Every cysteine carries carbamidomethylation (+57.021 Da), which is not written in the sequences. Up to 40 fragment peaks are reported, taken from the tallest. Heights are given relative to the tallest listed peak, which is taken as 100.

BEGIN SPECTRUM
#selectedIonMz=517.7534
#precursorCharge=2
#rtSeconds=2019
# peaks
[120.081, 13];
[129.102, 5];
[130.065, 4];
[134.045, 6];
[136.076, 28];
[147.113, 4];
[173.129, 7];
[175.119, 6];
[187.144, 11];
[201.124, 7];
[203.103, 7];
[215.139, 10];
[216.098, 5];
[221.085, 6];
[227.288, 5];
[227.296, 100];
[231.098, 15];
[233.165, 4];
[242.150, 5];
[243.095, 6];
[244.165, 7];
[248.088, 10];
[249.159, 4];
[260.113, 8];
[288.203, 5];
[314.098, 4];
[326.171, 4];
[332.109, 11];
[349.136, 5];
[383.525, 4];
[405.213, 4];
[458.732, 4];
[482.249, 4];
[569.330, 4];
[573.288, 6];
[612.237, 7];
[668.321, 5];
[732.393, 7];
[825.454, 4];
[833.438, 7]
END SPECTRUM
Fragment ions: 134.045: y1, 248.088: y2, 349.136: y3, 231.098: b2, 573.288: b5, 332.109: y3-NH3, 326.171: b3-H2O, 203.103: a2
Peptide: TELQTITND
Confidence: very high, 99%
Elemental formula: C42H71N11O19
Calculated monoisotopic mass: 1033.4928 Da
Matched intensity: 18%
Bond coverage: 5 of 8
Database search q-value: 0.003
Protein match: Collagen alpha-3(VI) chain (COL6A3, P12111)
Protein positions: 1581-1589
Organism: Homo sapiens
Order taken from the database: T1-E2, L3-T5

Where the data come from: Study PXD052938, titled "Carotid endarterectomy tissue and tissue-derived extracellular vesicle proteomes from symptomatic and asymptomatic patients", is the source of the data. Species: Homo sapiens. Protease for the digest: trypsin. Fragment spectra were generated by HCD and measured on Orbitrap Exploris 480.